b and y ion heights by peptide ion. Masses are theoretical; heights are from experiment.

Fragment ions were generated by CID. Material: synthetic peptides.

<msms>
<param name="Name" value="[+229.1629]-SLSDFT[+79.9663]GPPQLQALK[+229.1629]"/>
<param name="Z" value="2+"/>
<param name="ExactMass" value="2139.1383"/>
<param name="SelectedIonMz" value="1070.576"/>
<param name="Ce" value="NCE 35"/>
<mz>317.202 376.276 430.286 489.360 513.829 517.318 560.397 562.355 590.866 632.345 681.373 688.456 754.907 779.414 801.540 812.421 855.937 912.479 929.598 960.428 1017.449 1026.651 1114.502 1123.704 1180.725 1211.555 1339.613 1361.739 1452.697 1508.807 1580.756 1623.834 1651.793 1710.867 1764.877</mz>
<I>2 20 5 9 2 4 12 2 1 44 1 9 2 10 9 2 2 4 7 4 13 25 3 35 100 3 4 3 3 10 3 2 3 1 10</I>
<ion>"b1" "y1" "b2" "y2" "y7^2" "b3" "y3" "y8^2" "y9^2" "b4" "y10^2" "y4" "y11^2" "b5" "y5" "y12^2" "y13^2" "y14^2" "y6" "b6" "b7" "y7" "b8" "y8" "y9" "b9" "b10" "y10" "b11" "y11" "b12" "y12" "b13" "y13" "b14"</ion>
</msms>

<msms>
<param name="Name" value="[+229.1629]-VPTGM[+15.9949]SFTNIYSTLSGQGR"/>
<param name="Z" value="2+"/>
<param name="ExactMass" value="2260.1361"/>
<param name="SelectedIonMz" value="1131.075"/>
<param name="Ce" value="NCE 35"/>
<mz>329.239 718.384 805.416 966.960 968.480 1066.544 1081.564 1195.607 1296.654 1443.723 1530.755 1932.912</mz>
<I>40 20 40 60 80 40 60 20 40 20 20 100</I>
<ion>"b1" "y7" "y8" "y18^2" "y9" "b8" "y10" "y11" "y12" "y13" "y14" "y18"</ion>
</msms>

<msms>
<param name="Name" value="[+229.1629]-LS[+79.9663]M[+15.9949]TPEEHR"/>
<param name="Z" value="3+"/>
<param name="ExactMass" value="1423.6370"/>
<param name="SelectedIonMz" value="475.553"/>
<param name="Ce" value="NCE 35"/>
<mz>156.593 175.119 221.114 312.178 334.162 343.254 384.685 441.220 458.203 510.253 541.702 570.263 625.770 657.288 667.316 758.336 768.363 1113.474</mz>
<I>4 7 2 10 100 2 5 14 14 11 1 11 5 4 74 16 2 1</I>
<ion>"y2^2" "y1" "y3^2" "y2" "y5^2" "b1" "y6^2" "y3" "y7^2" "b2" "y8^2" "y4" "b8^2" "b3" "y5" "b4" "y6" "b7"</ion>
</msms>

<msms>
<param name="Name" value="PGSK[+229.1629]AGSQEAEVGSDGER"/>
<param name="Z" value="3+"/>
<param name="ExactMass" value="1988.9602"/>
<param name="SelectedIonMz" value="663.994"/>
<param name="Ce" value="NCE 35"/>
<mz>242.114 300.189 304.162 310.635 335.708 360.170 361.183 364.219 407.735 471.764 476.210 524.731 536.285 563.242 571.804 588.760 599.371 620.263 632.276 636.325 670.409 685.859 714.370 719.332 727.430 757.886 814.462 815.400 848.374 874.934 908.432 918.450 919.412 942.521 946.961 1048.454 1071.563 1142.600 1176.513 1271.643 1320.566</mz>
<I>4 4 2 1 4 1 48 2 7 14 6 2 48 47 39 6 17 100 11 85 12 33 5 59 10 1 13 55 42 4 11 19 55 5 16 21 3 2 4 3 4</I>
<ion>"b3" "b4^2" "y2" "y6^2" "b5^2" "y7^2" "y3" "b6^2" "b7^2" "b8^2" "y4" "y10^2" "b9^2" "y5" "b10^2" "y11^2" "b4" "y6" "y12^2" "b11^2" "b5" "b12^2" "b13^2" "y7" "b6" "b14^2" "b7" "b15^2" "y8" "y15^2" "b17^2" "y16^2" "y9" "b8" "y17^2" "y10" "b9" "b10" "y11" "b11" "y13"</ion>
</msms>

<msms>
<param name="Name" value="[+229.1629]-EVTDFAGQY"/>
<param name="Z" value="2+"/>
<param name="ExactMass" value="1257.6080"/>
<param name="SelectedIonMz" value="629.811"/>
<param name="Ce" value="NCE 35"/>
<mz>182.081 310.140 359.213 367.161 438.198 458.281 559.329 585.267 674.356 700.294 801.341 821.424 892.461 949.483 1077.541</mz>
<I>2 7 5 16 20 11 16 11 20 5 5 73 100 27 14</I>
<ion>"y1" "y2" "b1" "y3" "y4" "b2" "b3" "y5" "b4" "y6" "y7" "b5" "b6" "b7" "b8"</ion>
</msms>

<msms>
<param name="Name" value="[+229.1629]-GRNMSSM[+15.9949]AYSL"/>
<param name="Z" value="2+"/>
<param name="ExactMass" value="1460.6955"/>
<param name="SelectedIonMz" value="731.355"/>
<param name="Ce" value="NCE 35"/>
<mz>540.760 600.270 622.292 665.808 687.302</mz>
<I>71 14 100 100 29</I>
<ion>"b8^2" "y5" "b9^2" "b10^2" "y6"</ion>
</msms>

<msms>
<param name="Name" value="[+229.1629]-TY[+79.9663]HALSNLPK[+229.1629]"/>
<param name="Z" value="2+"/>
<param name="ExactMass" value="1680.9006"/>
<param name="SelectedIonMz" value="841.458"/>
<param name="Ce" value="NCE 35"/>
<mz>331.218 376.276 473.328 548.755 574.248 586.413 676.352 700.456 711.306 782.344 787.488 895.428 900.572 971.609 982.460 1096.503 1108.668 1209.587 1306.639 1351.697</mz>
<I>2 17 100 3 3 13 3 13 13 19 39 25 16 14 3 21 9 57 4 3</I>
<ion>"b1" "y1" "y2" "b7^2" "b2" "y3" "y9^2" "y4" "b3" "b4" "y5" "b5" "y6" "y7" "b6" "b7" "y8" "b8" "b9" "y9"</ion>
</msms>

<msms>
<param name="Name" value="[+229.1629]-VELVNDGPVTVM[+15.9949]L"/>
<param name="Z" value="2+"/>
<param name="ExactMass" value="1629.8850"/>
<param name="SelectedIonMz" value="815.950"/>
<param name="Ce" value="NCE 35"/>
<mz>279.137 329.239 378.206 458.281 479.253 571.365 670.434 675.375 732.396 784.477 847.423 899.504 956.525 961.466 1060.534 1152.646 1173.618 1253.694 1302.661 1352.762</mz>
<I>37 1 9 5 28 6 28 9 11 24 6 18 19 21 3 100 2 23 2 71</I>
<ion>"y2" "b1" "y3" "b2" "y4" "b3" "b4" "y6" "y7" "b5" "y8" "b6" "b7" "y9" "y10" "b9" "y11" "b10" "y12" "b11"</ion>
</msms>

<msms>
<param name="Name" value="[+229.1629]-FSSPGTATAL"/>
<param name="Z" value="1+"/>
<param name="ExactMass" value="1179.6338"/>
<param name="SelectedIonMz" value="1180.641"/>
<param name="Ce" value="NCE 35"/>
<mz>377.239 464.271 533.293 551.303 630.346 648.355 705.377 717.378 804.410 806.425 877.462 978.509 1049.547</mz>
<I>7 11 7 39 25 1 8 5 3 37 50 56 100</I>
<ion>"b1" "b2" "y6" "b3" "y7" "b4" "b5" "y8" "y9" "b6" "b7" "b8" "b9"</ion>
</msms>

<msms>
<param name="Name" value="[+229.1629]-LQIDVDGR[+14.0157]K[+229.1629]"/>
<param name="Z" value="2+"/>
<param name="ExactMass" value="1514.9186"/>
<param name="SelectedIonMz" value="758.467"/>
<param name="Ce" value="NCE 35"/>
<mz>343.254 376.276 409.258 471.313 546.393 570.832 584.397 587.343 603.414 699.424 718.441 798.492 817.509 913.519 932.536 970.541 1045.620 1140.657 1173.679</mz>
<I>9 15 5 12 1 3 6 4 100 53 5 4 35 98 9 2 7 5 9</I>
<ion>"b1" "y1" "y5^2" "b2" "y2" "b8^2" "b3" "y8^2" "y3" "b4" "y4" "b5" "y5" "b6" "y6" "b7" "y7" "b8" "y8"</ion>
</msms>